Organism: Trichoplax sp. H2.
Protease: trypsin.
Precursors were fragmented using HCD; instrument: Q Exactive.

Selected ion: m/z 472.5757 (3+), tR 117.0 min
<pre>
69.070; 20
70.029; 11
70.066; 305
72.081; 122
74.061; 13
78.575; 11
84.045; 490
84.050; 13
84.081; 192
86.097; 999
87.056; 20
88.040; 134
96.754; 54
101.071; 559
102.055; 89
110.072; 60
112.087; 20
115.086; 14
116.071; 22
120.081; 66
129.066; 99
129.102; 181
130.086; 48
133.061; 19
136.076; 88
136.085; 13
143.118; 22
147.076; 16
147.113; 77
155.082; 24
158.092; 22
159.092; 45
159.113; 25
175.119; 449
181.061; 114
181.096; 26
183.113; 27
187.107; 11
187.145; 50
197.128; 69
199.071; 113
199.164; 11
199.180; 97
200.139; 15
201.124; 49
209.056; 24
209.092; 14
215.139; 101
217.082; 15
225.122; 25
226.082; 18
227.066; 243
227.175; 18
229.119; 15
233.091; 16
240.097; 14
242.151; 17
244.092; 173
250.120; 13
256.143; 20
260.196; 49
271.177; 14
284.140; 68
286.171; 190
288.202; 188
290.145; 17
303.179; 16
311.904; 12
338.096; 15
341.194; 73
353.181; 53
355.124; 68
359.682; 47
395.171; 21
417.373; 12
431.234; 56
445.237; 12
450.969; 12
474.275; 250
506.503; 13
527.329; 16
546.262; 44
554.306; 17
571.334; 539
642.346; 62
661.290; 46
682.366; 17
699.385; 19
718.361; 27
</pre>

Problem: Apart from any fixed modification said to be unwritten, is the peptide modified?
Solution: No, none.

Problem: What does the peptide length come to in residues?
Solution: It contains 12 residues.

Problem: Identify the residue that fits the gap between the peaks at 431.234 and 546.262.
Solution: With a residue mass of 115.027, aspartate (D) matches the gap of 115.028.

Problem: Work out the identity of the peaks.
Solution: 175.119 is y1, 303.179 is y2, 431.234 is y3, 546.262 is y4, 661.290 is y5, 642.346 is b6, 158.092 is y1-NH3, 84.045 is imm Q-NH3, 84.081 is imm K-NH3, 86.097 is imm L/I, 88.040 is imm D, 101.071 is imm Q, 112.087 is imm R-NH3

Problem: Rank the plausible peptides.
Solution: KLDGLDLDDQQR
Chance of being right: 99%